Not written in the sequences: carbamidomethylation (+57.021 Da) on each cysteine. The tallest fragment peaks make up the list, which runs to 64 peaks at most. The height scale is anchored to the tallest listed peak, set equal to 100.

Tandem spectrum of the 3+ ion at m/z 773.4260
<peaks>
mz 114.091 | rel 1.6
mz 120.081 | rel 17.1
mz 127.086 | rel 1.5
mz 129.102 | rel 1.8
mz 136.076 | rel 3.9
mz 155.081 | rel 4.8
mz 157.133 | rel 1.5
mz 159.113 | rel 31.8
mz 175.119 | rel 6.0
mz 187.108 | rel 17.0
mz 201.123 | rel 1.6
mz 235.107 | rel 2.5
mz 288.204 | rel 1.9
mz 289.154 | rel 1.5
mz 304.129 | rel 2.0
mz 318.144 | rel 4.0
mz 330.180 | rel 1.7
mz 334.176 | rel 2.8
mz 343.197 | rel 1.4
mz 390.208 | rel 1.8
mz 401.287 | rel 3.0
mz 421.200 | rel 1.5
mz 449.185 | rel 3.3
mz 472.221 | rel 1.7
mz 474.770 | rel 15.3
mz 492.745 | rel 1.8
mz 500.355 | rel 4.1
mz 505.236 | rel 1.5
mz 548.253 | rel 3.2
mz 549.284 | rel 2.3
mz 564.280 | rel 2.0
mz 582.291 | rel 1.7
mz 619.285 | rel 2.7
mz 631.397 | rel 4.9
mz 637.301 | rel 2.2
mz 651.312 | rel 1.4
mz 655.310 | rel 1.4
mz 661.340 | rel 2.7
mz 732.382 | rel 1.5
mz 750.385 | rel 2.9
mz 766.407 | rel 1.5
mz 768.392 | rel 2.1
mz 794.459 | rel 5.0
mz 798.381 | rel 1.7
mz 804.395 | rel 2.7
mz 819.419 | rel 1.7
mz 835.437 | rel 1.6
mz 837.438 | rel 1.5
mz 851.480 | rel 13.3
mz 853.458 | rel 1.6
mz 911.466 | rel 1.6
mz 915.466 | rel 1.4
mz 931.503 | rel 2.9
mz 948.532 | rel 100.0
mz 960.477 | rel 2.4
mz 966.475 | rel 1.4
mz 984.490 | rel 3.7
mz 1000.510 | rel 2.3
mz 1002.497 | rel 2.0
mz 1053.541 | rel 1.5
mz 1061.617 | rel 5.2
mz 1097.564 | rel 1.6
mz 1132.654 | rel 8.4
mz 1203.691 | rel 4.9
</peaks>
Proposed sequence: SVFSSFIFSLAAIPGYMVLLR (99%)
Modifications: none
Elemental formula: C112H172N24O27S
Theoretical neutral mass: 2317.2544 Da
Explained intensity: 85%
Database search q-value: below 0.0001
Source protein: Solute carrier organic anion transporter family member 1A1 (Slco1a1, Q9QXZ6)
Organism: Mus musculus
Measured neutral mass: 2317.256 Da
Peak assignments:
120.081  Imm-F
127.086  internal PG-28
136.076  Imm-Y
155.081  internal PG
159.113  a2
175.119  y1
187.108  b2
201.123  internal SL
235.107  internal FS
288.204  y2
318.144  internal PGY
334.176  b3
343.197  internal SLAA
401.287  y3
449.185  internal PGYM
474.770  y8^2
500.355  y4
548.253  internal PGYMV
631.397  y5
637.301  b6-18
655.310  b6
661.340  internal PGYMVL
750.385  b7-18
768.392  b7
794.459  y6
851.480  y7
915.466  b8
931.503  y8-17
948.532  y8
984.490  b9-18
1002.497  b9
1061.617  y9
1097.564  b10-18
1132.654  y10
1203.691  y11

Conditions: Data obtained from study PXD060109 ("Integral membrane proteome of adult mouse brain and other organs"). Organism of origin: Mus musculus. Sample details: genotype: wild type; material: kidney; extract: integral membrane fraction (carbonate-extracted); time: adult. Proteins were digested with trypsin.